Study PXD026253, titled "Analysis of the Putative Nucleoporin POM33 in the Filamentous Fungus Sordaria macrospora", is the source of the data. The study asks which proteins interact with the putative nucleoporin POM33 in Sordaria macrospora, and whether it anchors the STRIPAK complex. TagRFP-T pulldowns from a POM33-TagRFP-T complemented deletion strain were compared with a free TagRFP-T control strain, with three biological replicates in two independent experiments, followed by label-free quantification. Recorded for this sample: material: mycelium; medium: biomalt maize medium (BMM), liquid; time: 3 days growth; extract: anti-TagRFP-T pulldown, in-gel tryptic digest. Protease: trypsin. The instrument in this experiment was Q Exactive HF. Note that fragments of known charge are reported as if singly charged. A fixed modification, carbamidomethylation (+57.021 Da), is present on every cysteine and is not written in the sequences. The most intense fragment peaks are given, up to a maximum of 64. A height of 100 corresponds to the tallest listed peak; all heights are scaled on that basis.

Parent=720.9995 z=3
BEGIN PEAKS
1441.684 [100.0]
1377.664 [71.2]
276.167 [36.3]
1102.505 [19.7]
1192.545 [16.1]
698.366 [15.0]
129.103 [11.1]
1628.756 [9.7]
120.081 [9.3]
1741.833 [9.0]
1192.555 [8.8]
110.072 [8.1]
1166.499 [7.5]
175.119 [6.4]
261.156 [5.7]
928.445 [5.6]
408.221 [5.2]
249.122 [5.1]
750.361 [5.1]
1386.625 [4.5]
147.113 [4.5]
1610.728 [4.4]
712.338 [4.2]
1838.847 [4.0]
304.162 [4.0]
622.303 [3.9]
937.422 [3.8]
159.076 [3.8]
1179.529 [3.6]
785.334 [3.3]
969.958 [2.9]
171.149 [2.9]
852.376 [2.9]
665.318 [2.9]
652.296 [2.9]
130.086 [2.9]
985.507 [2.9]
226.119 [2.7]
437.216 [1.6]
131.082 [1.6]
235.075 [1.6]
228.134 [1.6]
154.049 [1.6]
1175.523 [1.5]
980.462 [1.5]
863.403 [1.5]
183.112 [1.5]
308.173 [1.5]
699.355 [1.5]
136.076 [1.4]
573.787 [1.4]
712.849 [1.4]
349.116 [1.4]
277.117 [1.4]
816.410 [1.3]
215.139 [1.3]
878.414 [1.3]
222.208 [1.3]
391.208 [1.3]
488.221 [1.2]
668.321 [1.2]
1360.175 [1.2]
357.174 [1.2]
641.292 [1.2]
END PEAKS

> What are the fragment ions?
110.072 H immonium
120.081 F immonium
129.103 y(1)-H2O
130.086 y(1)-NH3
131.082 y(2)²⁺
147.113 y(1)
159.076 b(2)
261.156 y(2)
308.173 int LGH
349.116 int SM[+15.9949]N
357.174 int NLE
408.221 y(3)
437.216 int ELGH
652.296 y(5)
665.318 y(11)²⁺
750.361 y(13)²⁺
852.376 y(7)
928.445 y(16)²⁺
980.462 y(8)
1175.523 y(10)-NH3
1192.545 y(10)
1386.625 y(12)
1610.728 y(14)-H2O
1628.756 y(14)
1741.833 y(15)
1838.847 y(16)-NH3

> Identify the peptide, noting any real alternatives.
{"ASM[+15.9949]NLELGHPDKAEEDFNK": "99%"}

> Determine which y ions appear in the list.
y1, y2, y3, y5, y7, y8, y10, y11, y12, y13, y14, y15 and y16.

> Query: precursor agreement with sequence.
m/z calculated: 721.0004. Resulting error: -1.2 ppm.